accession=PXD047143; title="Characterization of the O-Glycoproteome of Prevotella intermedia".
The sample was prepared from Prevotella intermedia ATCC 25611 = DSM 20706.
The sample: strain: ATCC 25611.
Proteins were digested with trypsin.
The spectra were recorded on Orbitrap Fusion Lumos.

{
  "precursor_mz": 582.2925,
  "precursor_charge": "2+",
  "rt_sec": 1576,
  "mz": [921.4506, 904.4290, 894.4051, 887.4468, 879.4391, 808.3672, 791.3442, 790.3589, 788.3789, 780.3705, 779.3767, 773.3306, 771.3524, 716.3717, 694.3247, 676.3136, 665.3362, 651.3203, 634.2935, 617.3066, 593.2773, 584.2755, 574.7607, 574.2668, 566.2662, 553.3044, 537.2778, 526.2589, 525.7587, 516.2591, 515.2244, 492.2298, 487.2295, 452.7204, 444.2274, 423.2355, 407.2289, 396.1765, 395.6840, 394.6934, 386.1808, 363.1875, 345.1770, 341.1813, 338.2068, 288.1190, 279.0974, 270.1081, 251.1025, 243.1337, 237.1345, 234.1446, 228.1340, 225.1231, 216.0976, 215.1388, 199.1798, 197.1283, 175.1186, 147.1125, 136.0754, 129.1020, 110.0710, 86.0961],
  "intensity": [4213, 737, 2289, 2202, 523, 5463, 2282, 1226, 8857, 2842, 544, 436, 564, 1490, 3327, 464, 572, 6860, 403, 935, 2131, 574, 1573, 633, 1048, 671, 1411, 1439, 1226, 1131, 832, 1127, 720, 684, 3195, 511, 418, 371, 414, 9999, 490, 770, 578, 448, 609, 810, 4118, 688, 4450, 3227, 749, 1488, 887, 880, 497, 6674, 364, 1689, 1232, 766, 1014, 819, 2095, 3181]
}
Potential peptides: {"ELLNTTEESK": "99%"}
PTMs: none; Formula: C48H82N12O21; Theoretical neutral mass: 1162.5717 Da; Share of listed intensity explained: 36%; Cleavages seen: 8 of 9; Observed mass: 1162.570 Da; Order not shown by the fragments: E1-L2
Assigned peaks:
86.0961  immonium L/I
129.1020  y1-H2O
147.1125  y1
215.1388  a2
225.1231  b2-H2O
234.1446  y2
243.1337  b2
338.2068  b3-H2O
345.1770  y3-H2O
363.1875  y3
395.6840  y7-H2O(2+)
396.1765  y7-NH3(2+)
452.7204  y8-NH3(2+)
492.2298  y4
593.2773  y5
676.3136  y6-H2O
694.3247  y6
790.3589  y7-H2O
791.3442  y7-NH3
808.3672  y7
904.4290  y8-NH3
921.4506  y8
Likely co-fragmented peptide: ASLDNVYNNR, charge 2, m/z 583.28; its peaks: y1 175.1186, y4 566.2662, y5 665.3362, y6 779.3767, y7 894.4051